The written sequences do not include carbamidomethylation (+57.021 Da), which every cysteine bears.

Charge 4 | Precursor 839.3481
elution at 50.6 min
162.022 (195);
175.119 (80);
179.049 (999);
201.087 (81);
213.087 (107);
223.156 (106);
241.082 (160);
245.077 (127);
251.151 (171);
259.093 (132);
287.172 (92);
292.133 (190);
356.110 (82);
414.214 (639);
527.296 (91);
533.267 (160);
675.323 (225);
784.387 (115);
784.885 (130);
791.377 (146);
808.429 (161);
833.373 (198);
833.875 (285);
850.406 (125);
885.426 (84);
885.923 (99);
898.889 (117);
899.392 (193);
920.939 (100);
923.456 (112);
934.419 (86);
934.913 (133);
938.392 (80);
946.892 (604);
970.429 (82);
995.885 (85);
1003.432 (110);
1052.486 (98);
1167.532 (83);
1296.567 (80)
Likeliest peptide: KKS[Phospho]PAT[Phospho]PQAKPDGAAGMAAEEEEDEYSGGLC
Match probability: 0.60
Competing matches: other (0.40)
Marked peaks: 179.049 -> y1, 833.875 -> b16++ isotope, 675.323 -> b6-H3PO4, 833.373 -> b16++, 899.392 -> b17++ isotope, 292.133 -> y2, 934.913 -> b18++ isotope, 784.885 -> b16-H3PO4++ isotope, 898.889 -> b17++, 784.387 -> b16-H3PO4++, 920.939 -> b19-H3PO4++, 885.923 -> b18-H3PO4++ isotope, 934.419 -> b18++, 885.426 -> b18-H3PO4++

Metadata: Organism: Mus musculus. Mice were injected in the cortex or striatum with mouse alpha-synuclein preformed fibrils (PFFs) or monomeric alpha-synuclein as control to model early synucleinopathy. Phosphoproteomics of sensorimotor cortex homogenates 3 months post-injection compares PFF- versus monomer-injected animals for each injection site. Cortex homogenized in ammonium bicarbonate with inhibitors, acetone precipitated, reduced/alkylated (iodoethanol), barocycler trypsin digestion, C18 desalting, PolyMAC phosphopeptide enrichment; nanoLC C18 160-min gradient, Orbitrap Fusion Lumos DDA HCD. Experimental condition: strain: C57; material: sensorimotor cortex homogenate; treatment: monomeric alpha-synuclein (control); time: 3 months post-injection; extract: phosphopeptide enrichment (PolyMAC). Proteins were subjected to digestion with trypsin. Tandem mass spectra were obtained on Orbitrap Fusion Lumos by means of HCD fragmentation.